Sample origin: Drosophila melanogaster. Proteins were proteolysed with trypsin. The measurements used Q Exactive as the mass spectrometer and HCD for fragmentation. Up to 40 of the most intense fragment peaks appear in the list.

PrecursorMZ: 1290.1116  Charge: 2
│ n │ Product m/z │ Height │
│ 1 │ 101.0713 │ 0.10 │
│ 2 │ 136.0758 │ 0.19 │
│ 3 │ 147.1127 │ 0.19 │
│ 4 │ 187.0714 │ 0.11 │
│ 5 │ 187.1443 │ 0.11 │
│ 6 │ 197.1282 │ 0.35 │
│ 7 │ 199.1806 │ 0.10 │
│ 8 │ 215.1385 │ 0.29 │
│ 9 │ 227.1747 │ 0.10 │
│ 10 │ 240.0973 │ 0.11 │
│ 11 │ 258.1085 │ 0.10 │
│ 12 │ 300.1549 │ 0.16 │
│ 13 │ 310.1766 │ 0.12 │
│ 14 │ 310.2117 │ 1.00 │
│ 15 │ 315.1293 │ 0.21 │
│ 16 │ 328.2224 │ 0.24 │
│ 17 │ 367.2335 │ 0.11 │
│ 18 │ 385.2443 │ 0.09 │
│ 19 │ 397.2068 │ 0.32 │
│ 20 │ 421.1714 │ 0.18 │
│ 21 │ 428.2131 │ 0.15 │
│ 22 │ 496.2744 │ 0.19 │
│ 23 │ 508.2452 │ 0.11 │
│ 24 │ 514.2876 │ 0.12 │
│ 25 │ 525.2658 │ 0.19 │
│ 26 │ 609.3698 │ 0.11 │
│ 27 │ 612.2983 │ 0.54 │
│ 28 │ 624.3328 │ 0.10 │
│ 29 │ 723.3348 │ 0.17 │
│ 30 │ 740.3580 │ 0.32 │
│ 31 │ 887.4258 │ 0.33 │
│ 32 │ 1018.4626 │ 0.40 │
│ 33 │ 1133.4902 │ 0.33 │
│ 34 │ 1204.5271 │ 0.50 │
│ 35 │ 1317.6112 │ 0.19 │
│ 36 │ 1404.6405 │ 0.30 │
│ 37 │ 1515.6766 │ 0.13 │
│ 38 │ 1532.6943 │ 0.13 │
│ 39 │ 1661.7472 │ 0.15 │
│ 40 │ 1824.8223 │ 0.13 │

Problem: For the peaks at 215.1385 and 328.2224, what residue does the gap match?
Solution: The two peaks differ by 113.0839; this matches leucine or isoleucine (L/I), residue mass 113.0841.

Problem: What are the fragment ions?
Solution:
147.1127,y1
310.1766,y2
397.2068,y3
525.2658,y4
612.2983,y5
740.3580,y6
887.4258,y7
1018.4626,y8
1133.4902,y9
1204.5271,y10
1317.6112,y11
1404.6405,y12
1532.6943,y13
1661.7472,y14
1824.8223,y15
215.1385,b2
328.2224,b3
723.3348,y6-NH3
1515.6766,y13-NH3
197.1282,b2-H2O
310.2117,b3-H2O
187.1443,a2
187.0714,internal GE
199.1806,internal LL-CO
227.1747,internal LL
240.0973,internal EQ-H2O
258.1085,internal EQ
300.1549,internal LGE
315.1293,internal GEQ
385.2443,internal TLLG
421.1714,internal EQY
428.2131,internal LGEQ
101.0713,Imm-Q
136.0758,Imm-Y

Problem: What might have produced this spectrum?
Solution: LTLLGEQYEQSIADMFQSQSYK - good

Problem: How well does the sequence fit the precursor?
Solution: Theoretical m/z = 1290.1203, thus error = -6.8 ppm.